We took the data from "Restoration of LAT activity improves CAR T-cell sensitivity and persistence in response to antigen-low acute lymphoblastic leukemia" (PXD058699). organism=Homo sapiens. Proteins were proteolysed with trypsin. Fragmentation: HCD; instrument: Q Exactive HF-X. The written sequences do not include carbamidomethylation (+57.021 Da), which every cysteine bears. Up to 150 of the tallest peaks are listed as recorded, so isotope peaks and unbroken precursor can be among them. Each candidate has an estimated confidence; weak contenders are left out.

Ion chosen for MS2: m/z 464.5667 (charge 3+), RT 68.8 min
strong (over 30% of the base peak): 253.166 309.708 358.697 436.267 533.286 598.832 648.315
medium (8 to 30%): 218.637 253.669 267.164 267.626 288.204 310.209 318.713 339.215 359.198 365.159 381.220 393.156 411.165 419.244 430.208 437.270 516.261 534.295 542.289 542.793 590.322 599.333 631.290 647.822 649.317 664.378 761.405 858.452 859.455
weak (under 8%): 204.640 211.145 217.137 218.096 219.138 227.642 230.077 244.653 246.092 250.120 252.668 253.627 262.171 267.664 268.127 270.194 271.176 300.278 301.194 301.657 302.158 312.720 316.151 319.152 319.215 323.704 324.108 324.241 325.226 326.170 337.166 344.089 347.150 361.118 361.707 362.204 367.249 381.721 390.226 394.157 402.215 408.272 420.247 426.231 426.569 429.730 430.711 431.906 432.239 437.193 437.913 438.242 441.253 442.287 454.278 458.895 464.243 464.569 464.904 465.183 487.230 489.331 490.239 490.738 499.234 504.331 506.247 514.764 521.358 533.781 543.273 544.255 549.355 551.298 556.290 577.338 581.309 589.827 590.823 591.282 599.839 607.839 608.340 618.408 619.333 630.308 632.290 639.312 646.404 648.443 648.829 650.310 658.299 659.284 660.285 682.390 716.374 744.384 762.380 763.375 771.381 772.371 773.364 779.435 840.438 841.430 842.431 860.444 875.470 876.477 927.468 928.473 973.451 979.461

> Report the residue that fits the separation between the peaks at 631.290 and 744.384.
Spacing 113.094 -> leucine or isoleucine (L/I), residue mass 113.084.

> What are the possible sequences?
PLRS(ph)PLDNMIR
Match confidence: 99%
Other possibilities: -

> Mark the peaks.
288.204	y2
419.244	y3
533.286	y4
648.315	y5
761.405	y6
858.452	y7
429.730	y7^2+
591.282	y9^2+
647.822	y10^2+
211.145	b2
367.249	b3
267.626	b4^2+
631.290	b5
316.151	b5^2+
744.384	b6
430.208	b7^2+
973.451	b8
487.230	b8^2+
270.194	y2-18
271.176	y2-17
402.215	y3-17
516.261	y4-17
630.308	y5-18
840.438	y7-18
841.430	y7-17
927.468	y8-98
542.289	y9-98^2+
598.832	y10-98^2+
639.312	y10-17^2+
436.267	b4-98
218.637	b4-98^2+
267.164	b5-98^2+
646.404	b6-98
323.704	b6-98^2+
381.220	b7-98^2+
875.470	b8-98
438.242	b8-98^2+
431.906	parent-98^3+
458.895	parent-17^3+
464.569	parent^3+
218.096	internal NM-28
230.077	internal DN
246.092	internal NM
324.108	internal RS(ph)
326.170	internal PLD
361.118	internal DNM
437.193	internal LRS(ph)
219.138	b4-98^2+ iso1
267.664	b5-98^2+ iso1
268.127	b4^2+ iso1
381.721	b7-98^2+ iso1
420.247	y3 iso1
430.711	b7^2+ iso1
432.239	parent-98^3+ iso1
437.270	b4-98 iso1
464.904	parent^3+ iso1
542.793	y9-98^2+ iso1
599.333	y10-98^2+ iso1
599.839	y10-98^2+ iso2
632.290	b5 iso1
649.317	y5 iso1
842.431	y7-17 iso1
859.455	y7 iso1
876.477	b8-98 iso1
928.473	y8-98 iso1

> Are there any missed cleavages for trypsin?
Cleavage was missed after R3, for a total of 1.